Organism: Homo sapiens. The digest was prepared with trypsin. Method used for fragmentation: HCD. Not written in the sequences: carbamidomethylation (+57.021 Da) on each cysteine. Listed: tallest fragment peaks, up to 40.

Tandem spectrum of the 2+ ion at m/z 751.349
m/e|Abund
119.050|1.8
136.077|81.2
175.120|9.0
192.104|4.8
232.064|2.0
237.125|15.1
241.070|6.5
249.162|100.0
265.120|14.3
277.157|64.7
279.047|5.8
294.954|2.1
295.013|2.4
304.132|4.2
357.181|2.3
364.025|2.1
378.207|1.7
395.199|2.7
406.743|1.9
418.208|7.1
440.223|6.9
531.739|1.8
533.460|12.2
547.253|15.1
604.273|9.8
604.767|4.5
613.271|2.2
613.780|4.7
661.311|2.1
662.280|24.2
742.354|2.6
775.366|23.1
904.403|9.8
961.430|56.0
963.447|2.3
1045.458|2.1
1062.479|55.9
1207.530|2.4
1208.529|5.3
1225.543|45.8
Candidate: YLYTGELDENER, firm
Share of listed intensity explained: 89%; Bond coverage: 9 of 11; Taxon: Homo sapiens; Precursor neutral mass: 1500.683 Da; Order not fixed by the main ion series: Y1-L2, N10-E11
Fragment matches: 136.077 imm Y | 175.120 y1+ | 237.125 internal YT-CO | 249.162 a2+ | 265.120 internal YT | 277.157 b2+ | 378.207 internal LYT | 418.208 y3+ | 440.223 b3+ | 531.739 y9++ | 547.253 y4+ | 604.273 y10-H2O++ | 604.767 y10-NH3++ | 613.271 y10++ | 661.311 y11-NH3++ | 662.280 y5+ | 775.366 y6+ | 904.403 y7+ | 961.430 y8+ | 1045.458 y9-NH3+ | 1062.479 y9+ | 1207.530 y10-H2O+ | 1225.543 y10+